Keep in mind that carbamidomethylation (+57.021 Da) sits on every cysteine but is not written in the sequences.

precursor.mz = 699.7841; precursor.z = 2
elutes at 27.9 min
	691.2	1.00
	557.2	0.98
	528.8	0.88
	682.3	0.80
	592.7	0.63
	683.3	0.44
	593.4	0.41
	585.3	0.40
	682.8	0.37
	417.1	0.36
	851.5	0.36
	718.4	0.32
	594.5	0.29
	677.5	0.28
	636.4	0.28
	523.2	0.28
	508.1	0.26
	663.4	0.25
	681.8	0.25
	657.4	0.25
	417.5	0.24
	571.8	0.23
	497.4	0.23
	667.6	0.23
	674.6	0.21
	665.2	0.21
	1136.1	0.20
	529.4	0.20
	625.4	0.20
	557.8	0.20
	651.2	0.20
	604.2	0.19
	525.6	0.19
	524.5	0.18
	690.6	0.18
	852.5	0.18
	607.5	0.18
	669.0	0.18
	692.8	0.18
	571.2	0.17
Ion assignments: 523.2 -> y4+, 665.2 -> y6+ +AA, 851.5 -> y8+ +DA, 663.4 -> b6+, 691.2 -> prec-H2O++, 852.5 -> y8+ isotope
Top hit: NGM(+15.99)NDDAAANYAR (confidence 0.90)
Chemical formula: C54H83N19O23S
Calculated mass: 1397.5630 Da
Mass error: -6.7 ppm
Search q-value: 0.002
Protein: Uncharacterized protein (AB1Y20_015276, A0AB34K085)
Position in protein: 330-342

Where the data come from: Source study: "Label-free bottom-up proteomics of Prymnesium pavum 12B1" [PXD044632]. Sample origin: Prymnesium parvum. Recorded for this sample: strain: 12B1; material: lyophilized cell pellet; extract: tryptic peptides (urea/SDS lysate). Proteins were subjected to digestion with trypsin. Measured on Orbitrap Fusion (CID). Fragment m/z values are accurate only to about 0.5.